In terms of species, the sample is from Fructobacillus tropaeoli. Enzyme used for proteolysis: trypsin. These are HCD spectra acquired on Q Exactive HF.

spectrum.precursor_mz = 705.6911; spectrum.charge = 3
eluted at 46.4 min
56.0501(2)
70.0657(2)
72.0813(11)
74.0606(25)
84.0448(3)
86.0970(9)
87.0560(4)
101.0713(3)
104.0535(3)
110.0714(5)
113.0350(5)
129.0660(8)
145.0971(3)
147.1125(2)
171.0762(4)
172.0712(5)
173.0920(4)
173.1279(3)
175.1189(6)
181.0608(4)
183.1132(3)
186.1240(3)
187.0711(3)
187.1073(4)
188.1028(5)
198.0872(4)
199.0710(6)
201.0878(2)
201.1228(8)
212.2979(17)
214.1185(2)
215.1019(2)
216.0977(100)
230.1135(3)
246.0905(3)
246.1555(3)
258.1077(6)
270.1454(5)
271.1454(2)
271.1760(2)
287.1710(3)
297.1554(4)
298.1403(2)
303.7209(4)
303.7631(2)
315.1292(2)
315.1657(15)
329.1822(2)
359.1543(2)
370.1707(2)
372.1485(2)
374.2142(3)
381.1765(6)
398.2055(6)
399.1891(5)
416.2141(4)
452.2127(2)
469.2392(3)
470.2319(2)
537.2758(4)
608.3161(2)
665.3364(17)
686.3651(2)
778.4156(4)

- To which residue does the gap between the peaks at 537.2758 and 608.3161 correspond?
  gap=71.0403; residue=alanine (A); residue mass=71.0371

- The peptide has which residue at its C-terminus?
  R = arginine.

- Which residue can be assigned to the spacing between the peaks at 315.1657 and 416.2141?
  That is a gap of 101.0484, so it matches threonine (T) (residue mass 101.0477).

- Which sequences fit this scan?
  TNVTAGEAGGITQHIGAYQAR
Confidence: very high

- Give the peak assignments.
  imm(V) = 72.08; a1 = 74.06; imm(E-H2O) = 84.04; imm(L/I) = 86.10; imm(N) = 87.06; imm(Q) = 101.07; imm(H) = 110.07; int(AG) = 129.07; int(TA-CO) = 145.10; int(TA) = 173.09; int(VT-CO) = 173.13; y1 = 175.12; int(VT-H2O) = 183.11; int(NV-CO) = 186.12; int(GE) = 187.07; a2 = 188.10; b2-H2O = 198.09; b2-NH3 = 199.07; int(EA) = 201.09; int(VT) = 201.12; int(NV) = 214.12; b2 = 216.10; int(TQ) = 230.11; y2 = 246.16; int(AGE) = 258.11; a3 = 287.17; b3-H2O = 297.16; b3-NH3 = 298.14; int(GEAG) = 315.13; b3 = 315.17; int(VTAG) = 329.18; int(TAGE) = 359.15; y3 = 374.21; b4-H2O = 398.21; b4-NH3 = 399.19; b4 = 416.21; b5-H2O = 469.24; y4 = 537.28; y5 = 608.32; y6 = 665.34; y13^2 = 686.37; y7 = 778.42

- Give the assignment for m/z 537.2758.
  m/z 537.2758 is y4: the last 4 residues (YQAR), charge 1+.

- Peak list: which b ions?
  b2, b3 and b4.

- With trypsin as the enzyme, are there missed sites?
  The peptide contains none.

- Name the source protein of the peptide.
  Translation initiation factor IF-2 (infB, A0ABM9MM95), residues 347 to 367.